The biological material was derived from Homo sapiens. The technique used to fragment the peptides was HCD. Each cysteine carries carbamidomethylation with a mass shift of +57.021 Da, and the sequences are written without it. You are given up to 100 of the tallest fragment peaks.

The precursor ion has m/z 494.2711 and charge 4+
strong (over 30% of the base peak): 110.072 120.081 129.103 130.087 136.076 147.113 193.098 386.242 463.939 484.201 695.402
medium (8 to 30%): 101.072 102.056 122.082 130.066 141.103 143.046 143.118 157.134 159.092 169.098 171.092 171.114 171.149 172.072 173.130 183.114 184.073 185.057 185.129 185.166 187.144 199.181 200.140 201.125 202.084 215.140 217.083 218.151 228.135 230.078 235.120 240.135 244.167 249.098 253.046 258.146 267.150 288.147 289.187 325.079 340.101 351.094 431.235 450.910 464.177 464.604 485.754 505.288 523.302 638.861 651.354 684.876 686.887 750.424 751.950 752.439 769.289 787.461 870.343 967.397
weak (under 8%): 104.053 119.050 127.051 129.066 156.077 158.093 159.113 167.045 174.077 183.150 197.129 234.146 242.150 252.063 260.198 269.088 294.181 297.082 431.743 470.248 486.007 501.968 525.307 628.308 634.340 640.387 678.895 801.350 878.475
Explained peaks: Q immonium = 101.072, E immonium = 102.056, H immonium = 110.072, y1-H2O = 129.103, y1-NH3 = 130.087, y1 = 147.113, y2-H2O = 200.140, y2-NH3 = 201.125, a2 = 202.084, y2 = 218.151, b2 = 230.078, int. PAA = 240.135, b3-H2O = 269.088, y3 = 289.187, y4 = 386.242, y8-NH3(2+) = 431.235, y12(3+) = 463.939, y5 = 523.302, y14(3+) = 525.307, y6-NH3 = 634.340, y11(2+) = 638.861, y6 = 651.354, y12-NH3(2+) = 686.887, y12(2+) = 695.402, y7 = 750.424, y13(2+) = 751.950, y14(2+) = 787.461, y8 = 878.475
Match: NDGNAILREIQVQHPAAK
Certainty: confident
Runners-up: none
Chemical formula: C84H140N28O27
Monoisotopic mass: 1973.0443 Da
Error: +5.6 ppm
Share of listed intensity explained: 43%
Cleavages seen: 13 of 17
Protein: T-complex protein 1 subunit gamma (CCT3, P49368)
Taxon: Homo sapiens
Measured neutral mass: 1973.055 Da
Residues whose order the peaks leave open: N1-D2, G3-N4, R8-I10